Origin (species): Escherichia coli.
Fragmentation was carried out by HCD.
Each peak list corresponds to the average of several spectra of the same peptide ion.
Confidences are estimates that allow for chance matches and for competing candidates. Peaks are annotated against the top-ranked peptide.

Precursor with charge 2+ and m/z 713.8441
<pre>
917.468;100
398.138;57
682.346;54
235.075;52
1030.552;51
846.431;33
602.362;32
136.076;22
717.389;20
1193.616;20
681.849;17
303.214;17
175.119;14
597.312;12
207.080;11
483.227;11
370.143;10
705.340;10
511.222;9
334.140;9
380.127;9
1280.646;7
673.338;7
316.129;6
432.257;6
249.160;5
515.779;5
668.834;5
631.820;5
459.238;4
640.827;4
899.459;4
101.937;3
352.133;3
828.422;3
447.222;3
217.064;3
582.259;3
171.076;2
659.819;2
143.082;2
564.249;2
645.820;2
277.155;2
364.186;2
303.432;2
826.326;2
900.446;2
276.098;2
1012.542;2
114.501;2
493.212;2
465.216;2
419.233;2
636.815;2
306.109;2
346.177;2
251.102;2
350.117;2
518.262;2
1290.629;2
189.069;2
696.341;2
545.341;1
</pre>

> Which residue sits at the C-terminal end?
Arginine (R)

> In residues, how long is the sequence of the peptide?
It contains 12 residues.

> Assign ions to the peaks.
175.119 is y1 +R | 303.214 is y2 +K | 432.257 is y3 +E | 545.341 is y4 +I | 602.362 is y5 +G | 717.389 is y6 +D | 846.431 is y7 +E | 917.468 is y8 +A | 459.238 is y8²⁺ | 1030.552 is y9 +I | 515.779 is y9²⁺ | 828.422 is y7-H2O | 899.459 is y8-H2O | 900.446 is y8-NH3 | 1012.542 is y9-H2O | 171.076 is b2-H2O | 136.076 is imm Y

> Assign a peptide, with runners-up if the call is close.
TSY[+44.9851]IAEDGIEKR, probability 0.99

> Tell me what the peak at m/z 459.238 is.
Identity of m/z 459.238: y8²⁺ - the last 8 residues (AEDGIEKR), charge 2+.

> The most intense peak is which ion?
The ion observed at m/z 917.468 is y8. It represents the last 8 residues (AEDGIEKR), charge 1+.

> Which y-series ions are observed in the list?
y1, y2, y3, y4, y5, y6, y7, y8 and y9.